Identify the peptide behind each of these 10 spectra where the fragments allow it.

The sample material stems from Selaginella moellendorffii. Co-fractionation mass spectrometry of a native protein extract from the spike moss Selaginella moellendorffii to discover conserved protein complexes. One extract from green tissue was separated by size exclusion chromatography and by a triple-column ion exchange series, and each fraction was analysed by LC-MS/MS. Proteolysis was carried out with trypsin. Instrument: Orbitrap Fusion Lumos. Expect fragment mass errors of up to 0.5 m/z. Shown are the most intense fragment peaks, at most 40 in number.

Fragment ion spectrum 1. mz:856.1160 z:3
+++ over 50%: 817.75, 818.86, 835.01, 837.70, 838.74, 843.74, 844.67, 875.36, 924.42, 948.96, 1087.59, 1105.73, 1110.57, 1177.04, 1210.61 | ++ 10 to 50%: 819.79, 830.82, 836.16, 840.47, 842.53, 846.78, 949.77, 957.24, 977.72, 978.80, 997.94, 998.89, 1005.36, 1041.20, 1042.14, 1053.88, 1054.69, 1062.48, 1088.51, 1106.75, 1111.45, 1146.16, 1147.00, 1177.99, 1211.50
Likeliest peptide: EKDVVVFPAFGATVQEM[Oxidation]QLLAEK via the M+1 peak
Match probability: 55%
Next best: EKDVVVFPAFGATVQ[Deamidated]EM[Oxidation]QLLAEK (confidence 5%); another sequence or form (confidence 40%)
A deamidated peptide is hard to tell from a heavier isotope of the unmodified one.
Measured neutral mass: 2565.326 Da (M+1 peak)
Matched peaks, assuming the first: y18(2+) 997.94, y9 1105.73, y9 isotope 1106.75

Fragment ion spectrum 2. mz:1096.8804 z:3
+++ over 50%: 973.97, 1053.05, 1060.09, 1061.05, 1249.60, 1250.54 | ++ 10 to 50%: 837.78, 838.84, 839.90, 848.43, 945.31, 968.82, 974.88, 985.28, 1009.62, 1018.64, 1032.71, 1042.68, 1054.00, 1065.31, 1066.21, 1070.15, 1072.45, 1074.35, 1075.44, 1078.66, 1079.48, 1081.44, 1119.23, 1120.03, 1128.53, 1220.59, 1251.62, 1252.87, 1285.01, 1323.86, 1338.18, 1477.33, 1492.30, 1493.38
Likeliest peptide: GYN[Deamidated]PTWEAIGYAGPDPNSM[Oxidation]KATLPPKPSALK
Match probability: 80%
Next best: another sequence or form (confidence 20%)
Measured neutral mass: 3287.619 Da
Matched peaks: y16(2+) 848.43, y28(3+) 985.28, y20(2+) 1018.64, b10-H2O 1072.45, b20-NH3(2+) or b20-H2O(2+) 1075.44, y22(2+) 1128.53, y24(2+) 1220.59, y25(2+) 1285.01, b25(2+) 1323.86, y28(2+) 1477.33

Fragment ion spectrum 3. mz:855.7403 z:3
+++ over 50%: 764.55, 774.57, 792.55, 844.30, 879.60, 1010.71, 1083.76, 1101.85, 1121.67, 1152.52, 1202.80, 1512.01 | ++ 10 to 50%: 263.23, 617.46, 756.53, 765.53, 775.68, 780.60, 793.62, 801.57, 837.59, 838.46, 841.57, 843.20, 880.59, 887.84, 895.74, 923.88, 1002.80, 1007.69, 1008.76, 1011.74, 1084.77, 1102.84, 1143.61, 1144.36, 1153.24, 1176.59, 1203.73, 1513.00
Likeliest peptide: FVEESSLPLVTELNQDPEM[Oxidation]QPF
Match probability: 90%
Molecular formula: C114H173N25O40S; Bond coverage: 9 of 21; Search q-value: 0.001; Taxon: Selaginella moellendorffii; Measured neutral mass: 2564.199 Da
Matched peaks: y2 263.23, y6 764.55, y6 isotope 765.53, b7-H2O 774.57, b7-H2O isotope 775.68, b7 792.55, b7 isotope 793.62, b15(2+) 844.30, y7 879.60, y7 isotope 880.59, b9 1002.80, y8 1007.69, y8 isotope 1008.76, b10-H2O 1083.76, b10-H2O isotope 1084.77, b10 1101.85, b10 isotope 1102.84, y9 1121.67, b20(2+) 1152.52, b11 1202.80, b11 isotope 1203.73

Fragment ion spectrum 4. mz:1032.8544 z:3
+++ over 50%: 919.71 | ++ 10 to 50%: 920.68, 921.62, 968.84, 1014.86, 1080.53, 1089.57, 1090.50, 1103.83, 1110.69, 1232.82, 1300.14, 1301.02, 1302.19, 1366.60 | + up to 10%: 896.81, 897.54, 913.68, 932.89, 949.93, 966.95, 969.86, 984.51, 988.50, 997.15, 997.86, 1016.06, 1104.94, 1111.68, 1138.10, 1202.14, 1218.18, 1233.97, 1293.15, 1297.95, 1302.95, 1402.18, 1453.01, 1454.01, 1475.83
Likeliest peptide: FKPEISEEEVASLIAGYEALPQSIEAM[Oxidation]K via the M+1 peak
Match probability: 40%
Next best: another sequence or form (confidence 60%)
Measured neutral mass: 3095.541 Da (M+1 peak)
Matched peaks: y8 919.71, y8 isotope 920.68, b17(2+) 932.89, b18(2+) 997.15, y10 1103.83, y10 isotope 1104.94, y11 1232.82, y11 isotope 1233.97, y24(2+) 1297.95, b25(2+) 1366.60, y13 1453.01, y13 isotope 1454.01

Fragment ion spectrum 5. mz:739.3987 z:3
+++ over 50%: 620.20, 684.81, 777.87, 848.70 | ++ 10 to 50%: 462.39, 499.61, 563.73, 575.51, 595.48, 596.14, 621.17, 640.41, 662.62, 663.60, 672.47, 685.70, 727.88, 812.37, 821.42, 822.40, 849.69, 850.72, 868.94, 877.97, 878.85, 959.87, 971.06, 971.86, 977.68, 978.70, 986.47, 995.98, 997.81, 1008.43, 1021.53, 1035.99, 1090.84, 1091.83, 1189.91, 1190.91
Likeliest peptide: AHAVHPITAVQ[Deamidated]LEWSLWTR
Match probability: 80%
Next best: AHAVHPITAVQLEWSLWTR via the M+1 peak (confidence 10%)
A deamidated peptide is hard to tell from a heavier isotope of the unmodified one.
Taxon: Selaginella moellendorffii; Measured neutral mass: 2215.174 Da
Matched peaks, assuming the first: y3 462.39, b10(2+) 499.61, y4 575.51, b6-H2O 595.48, y5 662.62, y5 isotope 663.60, b14(2+) 777.87, b15(2+) 821.42, y6 848.70, y6 isotope 849.69, b16(2+) 877.97, b17(2+) 971.06, y7 977.68, y7 isotope 978.70, y17-H2O(2+) 995.98, b10 997.81, y8 1090.84, y8 isotope 1091.83

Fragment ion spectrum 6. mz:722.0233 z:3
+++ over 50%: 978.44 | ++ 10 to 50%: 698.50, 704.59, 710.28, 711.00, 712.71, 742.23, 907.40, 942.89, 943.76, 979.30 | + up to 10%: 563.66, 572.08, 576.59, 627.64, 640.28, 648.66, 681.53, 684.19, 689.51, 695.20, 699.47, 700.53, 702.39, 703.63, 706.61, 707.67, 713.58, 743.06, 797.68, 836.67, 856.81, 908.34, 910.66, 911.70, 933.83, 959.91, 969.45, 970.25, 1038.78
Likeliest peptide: AHAATN[Deamidated]DSGYHQLVSHWLR
Match probability: 45%
Next best: AHAATNDSGYHQLVSHWLR via the M+1 peak (confidence 35%); AHAATNDSGYHQ[Deamidated]LVSHWLR (confidence 5%)
A deamidated peptide is hard to tell from a heavier isotope of the unmodified one.
Measured neutral mass: 2163.048 Da
Matched peaks, assuming the first: y5 or y11(2+) 698.50, y12(2+) 742.23, y15(2+) 907.40, y7 910.66, y16(2+) 942.89, y17-H2O(2+) 969.45, y17(2+) 978.44

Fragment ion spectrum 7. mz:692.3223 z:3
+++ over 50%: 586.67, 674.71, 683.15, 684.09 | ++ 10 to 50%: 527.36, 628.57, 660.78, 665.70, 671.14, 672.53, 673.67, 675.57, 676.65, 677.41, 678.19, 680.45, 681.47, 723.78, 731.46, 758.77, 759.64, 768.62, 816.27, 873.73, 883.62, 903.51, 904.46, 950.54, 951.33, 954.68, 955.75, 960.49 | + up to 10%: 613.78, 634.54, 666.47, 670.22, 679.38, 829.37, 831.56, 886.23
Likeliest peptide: RGDDDGDGDAIVGREEIER via the M+1 peak
Match probability: 99%
Molecular formula: C81H132N28O36; Bond coverage: 7 of 18; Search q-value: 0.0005; Taxon: Selaginella moellendorffii; Measured neutral mass: 2073.945 Da (M+1 peak)
Matched peaks: y10(2+) 586.67, y12(2+) 672.53, b7 731.46, y14(2+) 758.77, y15(2+) 816.27, y6 831.56, y16(2+) 873.73, b17(2+) 886.23, b9 903.51, b9 isotope 904.46, b18(2+) or y18-H2O(2+) 950.54

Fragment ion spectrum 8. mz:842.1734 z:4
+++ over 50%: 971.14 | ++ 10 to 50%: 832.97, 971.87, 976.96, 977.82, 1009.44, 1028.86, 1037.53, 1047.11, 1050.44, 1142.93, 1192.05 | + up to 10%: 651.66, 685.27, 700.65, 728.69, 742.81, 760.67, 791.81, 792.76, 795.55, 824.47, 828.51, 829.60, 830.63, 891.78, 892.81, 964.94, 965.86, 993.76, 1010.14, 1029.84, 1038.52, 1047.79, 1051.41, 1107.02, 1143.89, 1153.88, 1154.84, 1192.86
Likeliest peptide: none found
Measured neutral mass: 3364.664 Da

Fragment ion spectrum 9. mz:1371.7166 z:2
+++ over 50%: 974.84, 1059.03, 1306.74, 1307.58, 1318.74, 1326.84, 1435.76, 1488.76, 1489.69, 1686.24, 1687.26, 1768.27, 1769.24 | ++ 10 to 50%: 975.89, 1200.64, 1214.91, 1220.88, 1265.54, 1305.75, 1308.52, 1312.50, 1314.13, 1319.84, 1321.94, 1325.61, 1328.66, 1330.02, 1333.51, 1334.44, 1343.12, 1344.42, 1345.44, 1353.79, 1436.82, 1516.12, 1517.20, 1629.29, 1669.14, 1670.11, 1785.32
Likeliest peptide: VNEPADALFVGLGTHFVPSENLSSLK via the M+1 peak
Match probability: 80%
Next best: another sequence or form (confidence 20%)
Measured neutral mass: 2741.419 Da (M+1 peak)
Matched peaks: y9 974.84, y9 isotope 975.89, y20(2+) 1059.03, y11 1220.88, y25(2+) 1321.94, y14 1516.12, y14 isotope 1517.20, y15 1629.29, b16 1669.14, b16 isotope 1670.11, y16 1686.24, y16 isotope 1687.26, b17 1768.27, b17 isotope 1769.24, y17 1785.32

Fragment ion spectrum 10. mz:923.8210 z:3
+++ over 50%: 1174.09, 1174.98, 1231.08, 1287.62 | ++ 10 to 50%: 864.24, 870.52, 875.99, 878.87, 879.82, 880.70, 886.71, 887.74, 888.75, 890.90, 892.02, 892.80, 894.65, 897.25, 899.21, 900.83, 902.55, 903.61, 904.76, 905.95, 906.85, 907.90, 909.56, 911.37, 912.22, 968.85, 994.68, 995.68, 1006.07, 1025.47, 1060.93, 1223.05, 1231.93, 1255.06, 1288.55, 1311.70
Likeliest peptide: GHINPEALSALQGQ[Deamidated]EQGLVEHGELIK via the M+1 peak
Match probability: 20%
Next best: GHINPEALSALQ[Deamidated]GQEQGLVEHGELIK via the M+1 peak (confidence 20%); GHINPEALSALQGQEQ[Deamidated]GLVEHGELIK via the M+1 peak (confidence 15%); GHINPEALSALQGQEQGLVEHGELIK via the M+2 peak (confidence 10%); another sequence or form (confidence 35%)
A deamidated peptide is hard to tell from a heavier isotope of the unmodified one.
Measured neutral mass: 2768.441 Da (M+1 peak)
Matched peaks, assuming the first: y18(2+) 968.85, y19(2+) 1025.47, y20(2+) 1060.93, y22(2+) 1174.09, y23(2+) 1231.08, b24(2+) 1255.06, y24(2+) 1287.62, b25(2+) 1311.70